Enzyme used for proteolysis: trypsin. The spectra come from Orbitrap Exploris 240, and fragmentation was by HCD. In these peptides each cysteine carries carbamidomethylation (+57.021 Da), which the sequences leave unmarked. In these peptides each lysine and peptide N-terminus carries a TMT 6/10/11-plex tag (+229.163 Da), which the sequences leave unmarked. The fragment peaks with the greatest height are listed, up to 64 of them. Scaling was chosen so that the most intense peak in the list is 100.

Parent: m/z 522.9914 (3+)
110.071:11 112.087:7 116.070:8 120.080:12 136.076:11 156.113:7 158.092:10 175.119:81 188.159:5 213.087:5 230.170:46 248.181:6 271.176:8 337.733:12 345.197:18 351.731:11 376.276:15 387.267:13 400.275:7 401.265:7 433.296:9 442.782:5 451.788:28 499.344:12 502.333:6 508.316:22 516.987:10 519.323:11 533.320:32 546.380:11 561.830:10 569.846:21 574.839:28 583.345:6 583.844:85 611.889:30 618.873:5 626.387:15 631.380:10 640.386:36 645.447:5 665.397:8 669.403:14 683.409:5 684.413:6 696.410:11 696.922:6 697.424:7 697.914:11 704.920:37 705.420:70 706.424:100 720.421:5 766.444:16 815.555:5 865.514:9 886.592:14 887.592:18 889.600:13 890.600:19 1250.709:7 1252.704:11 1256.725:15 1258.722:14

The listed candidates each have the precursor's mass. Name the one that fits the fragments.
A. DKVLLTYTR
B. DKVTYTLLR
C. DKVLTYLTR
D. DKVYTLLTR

The peptide is DKVTYTLLR (B). The number of matched b and y ions is 8 for A, 14 for B, 8 for C and 10 for D.

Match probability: 0.99
Fragment matches: y1 175.119, y4 502.333, y5 665.397, y6 766.444, y7 865.514, y8²⁺ 611.889, b1 345.197, b2²⁺ 351.731, b3²⁺ 401.265, b4²⁺ 451.788, b5²⁺ 533.320, b6²⁺ 583.844, b7²⁺ 640.386, b8²⁺ 696.922, y1-NH3 158.092, y2-NH3 271.176, b4-H2O²⁺ 442.782, b6-H2O²⁺ 574.839, b7-H2O²⁺ 631.380, precursor-H2O³⁺ 516.987, Imm-R-NH3 112.087, Imm-Y 136.076, tag ion 230.170, b8²⁺+i 697.424